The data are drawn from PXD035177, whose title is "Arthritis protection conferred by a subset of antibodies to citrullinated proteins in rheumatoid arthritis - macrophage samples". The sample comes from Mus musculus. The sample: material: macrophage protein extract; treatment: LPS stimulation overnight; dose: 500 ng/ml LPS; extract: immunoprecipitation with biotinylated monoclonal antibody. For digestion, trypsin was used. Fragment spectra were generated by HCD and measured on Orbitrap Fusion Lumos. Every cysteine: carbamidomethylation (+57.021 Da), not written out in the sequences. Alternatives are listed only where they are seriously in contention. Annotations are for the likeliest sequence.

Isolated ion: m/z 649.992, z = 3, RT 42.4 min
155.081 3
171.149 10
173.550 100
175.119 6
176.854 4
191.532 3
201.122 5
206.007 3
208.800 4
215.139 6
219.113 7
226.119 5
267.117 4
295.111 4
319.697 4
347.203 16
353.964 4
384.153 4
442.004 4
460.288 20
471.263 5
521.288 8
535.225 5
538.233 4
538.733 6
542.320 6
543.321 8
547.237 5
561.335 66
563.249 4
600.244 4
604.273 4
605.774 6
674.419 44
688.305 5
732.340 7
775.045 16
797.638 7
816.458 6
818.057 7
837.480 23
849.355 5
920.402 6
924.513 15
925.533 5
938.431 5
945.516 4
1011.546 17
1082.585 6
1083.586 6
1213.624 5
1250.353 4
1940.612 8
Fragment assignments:
- 175.119: y_1
- 215.139: internal LT
- 267.117: internal YM-CO
- 295.111: internal YM
- 347.203: y_3
- 460.288: y_4
- 543.321: y_5-H2O
- 547.237: b_10-H2O 2+
- 561.335: y_5
- 674.419: y_6
- 837.480: y_7
- 849.355: b_7-NH3
- 924.513: y_8
- 1011.546: y_9
- 1082.585: y_10
- 1083.586: y_10 isotope
- 1213.624: y_11
Best hit: QSNNKYMASSYLTLTAR [99%]
Mods: none
Monoisotopic mass: 1946.9520 Da
Matched intensity: 47%
Backbone bonds with an ion: 10 of 16
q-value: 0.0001
Order not shown by the fragments: Q1-Y6, T15-A16